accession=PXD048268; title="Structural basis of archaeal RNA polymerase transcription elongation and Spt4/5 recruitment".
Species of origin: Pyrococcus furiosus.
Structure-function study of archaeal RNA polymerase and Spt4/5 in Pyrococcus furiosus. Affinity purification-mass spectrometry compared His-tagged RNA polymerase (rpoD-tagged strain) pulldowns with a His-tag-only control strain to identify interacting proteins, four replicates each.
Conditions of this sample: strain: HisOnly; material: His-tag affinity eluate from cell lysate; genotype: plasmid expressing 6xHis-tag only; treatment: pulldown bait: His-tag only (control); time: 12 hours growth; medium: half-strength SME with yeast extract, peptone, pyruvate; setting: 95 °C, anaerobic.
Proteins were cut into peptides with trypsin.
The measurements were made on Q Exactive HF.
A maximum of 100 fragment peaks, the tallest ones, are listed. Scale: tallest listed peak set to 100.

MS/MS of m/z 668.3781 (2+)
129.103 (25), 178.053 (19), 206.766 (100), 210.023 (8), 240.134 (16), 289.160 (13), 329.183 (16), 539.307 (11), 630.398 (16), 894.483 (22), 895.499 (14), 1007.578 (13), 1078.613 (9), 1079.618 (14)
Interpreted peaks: y2 = 289.160, y4 = 539.307, y7 = 894.483, y8 = 1007.578, y9 = 1078.613, b3 = 329.183, b2-H2O = 240.134
Proposed peptide: EKAINQLHINR, 99%
Mods: none | Chemical formula: C57H98N20O17 | Backbone bonds with an ion: 5 of 10 | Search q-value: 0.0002 | Source protein: tRNA-splicing endonuclease (endA, Q8U429) | Taxon: Pyrococcus furiosus | Observed mass: 1334.742 Da | Residues whose order the peaks leave open: E1-K2, N5-L7, H8-I9, N10-R11